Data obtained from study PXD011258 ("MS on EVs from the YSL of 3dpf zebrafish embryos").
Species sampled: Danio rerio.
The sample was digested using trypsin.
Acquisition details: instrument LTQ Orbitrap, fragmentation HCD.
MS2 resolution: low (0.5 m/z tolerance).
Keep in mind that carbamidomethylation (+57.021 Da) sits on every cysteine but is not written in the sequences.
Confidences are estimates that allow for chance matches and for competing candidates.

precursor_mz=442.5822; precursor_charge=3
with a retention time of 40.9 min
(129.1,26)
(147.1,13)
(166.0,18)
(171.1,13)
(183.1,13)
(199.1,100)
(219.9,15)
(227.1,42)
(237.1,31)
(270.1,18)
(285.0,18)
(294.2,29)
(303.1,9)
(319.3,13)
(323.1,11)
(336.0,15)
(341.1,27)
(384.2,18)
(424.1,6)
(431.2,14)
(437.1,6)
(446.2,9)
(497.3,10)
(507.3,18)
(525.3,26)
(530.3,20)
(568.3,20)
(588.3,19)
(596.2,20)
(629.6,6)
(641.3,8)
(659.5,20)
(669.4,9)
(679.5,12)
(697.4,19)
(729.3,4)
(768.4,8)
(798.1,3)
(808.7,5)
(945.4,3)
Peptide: SPRPSATVVHFK, 99%
PTMs: none
Molecular formula: C60H96N18O16
Calculated mass: 1324.7252 Da
Matched intensity: 33%
Bond coverage: 9 of 11
Protein: Tensin-2 isoform X1 (tns2a, A0A8M9PL00)
Location: 1512-1523
Observed mass: 1324.725 Da
Order not fixed by the main ion series: S1-R3
Labelled peaks:
(129.1,26) (y1-18)
(147.1,13) (y1)
(166.0,18) (none)
(171.1,13) (b3^2)
(183.1,13) (none)
(199.1,100) (none)
(219.9,15) (b4^2)
(227.1,42) (none)
(237.1,31) (none)
(270.1,18) (none)
(285.0,18) (none)
(294.2,29) (y2)
(303.1,9) (none)
(319.3,13) (none)
(323.1,11) (none)
(336.0,15) (none)
(341.1,27) (none)
(384.2,18) (none)
(424.1,6) (none)
(431.2,14) (y3)
(437.1,6) (none)
(446.2,9) (none)
(497.3,10) (a5)
(507.3,18) (b5-18)
(525.3,26) (b5)
(530.3,20) (y4)
(568.3,20) (none)
(588.3,19) (none)
(596.2,20) (b6)
(629.6,6) (none)
(641.3,8) (none)
(659.5,20) (none)
(669.4,9) (none)
(679.5,12) (none)
(697.4,19) (b7)
(729.3,4) (none)
(768.4,8) (a8)
(798.1,3) (none)
(808.7,5) (none)
(945.4,3) (none)